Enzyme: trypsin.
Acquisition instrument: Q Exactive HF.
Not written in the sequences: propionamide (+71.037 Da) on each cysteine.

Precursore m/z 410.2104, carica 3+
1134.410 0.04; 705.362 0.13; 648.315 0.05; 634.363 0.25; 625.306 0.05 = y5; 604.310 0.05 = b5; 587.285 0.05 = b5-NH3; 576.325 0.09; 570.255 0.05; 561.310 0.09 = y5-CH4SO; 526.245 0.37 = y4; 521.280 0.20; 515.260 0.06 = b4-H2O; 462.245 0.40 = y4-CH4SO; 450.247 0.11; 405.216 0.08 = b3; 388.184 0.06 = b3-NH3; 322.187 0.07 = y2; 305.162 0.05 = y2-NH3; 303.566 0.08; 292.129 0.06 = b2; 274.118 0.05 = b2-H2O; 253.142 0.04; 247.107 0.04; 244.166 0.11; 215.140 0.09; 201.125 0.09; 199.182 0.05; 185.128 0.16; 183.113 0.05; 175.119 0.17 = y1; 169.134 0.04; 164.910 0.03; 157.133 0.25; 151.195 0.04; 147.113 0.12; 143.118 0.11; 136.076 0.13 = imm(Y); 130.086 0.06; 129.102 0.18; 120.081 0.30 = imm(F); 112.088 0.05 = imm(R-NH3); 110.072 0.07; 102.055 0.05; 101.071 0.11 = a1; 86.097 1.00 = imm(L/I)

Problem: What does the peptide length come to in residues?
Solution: It has 10 residues.

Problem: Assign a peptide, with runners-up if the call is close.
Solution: QYLQAVGM(ox)FR, near certain, 99%

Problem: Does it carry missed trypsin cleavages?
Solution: No, none.

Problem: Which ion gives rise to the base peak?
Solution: Peak m/z 86.097 -> imm(L/I): the immonium ion of leucine or isoleucine.

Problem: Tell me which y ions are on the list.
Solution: y1, y2, y4 and y5.

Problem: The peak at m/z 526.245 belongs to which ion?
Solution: Peak m/z 526.245 -> y4: the last 4 residues (GMFR), charge 1+.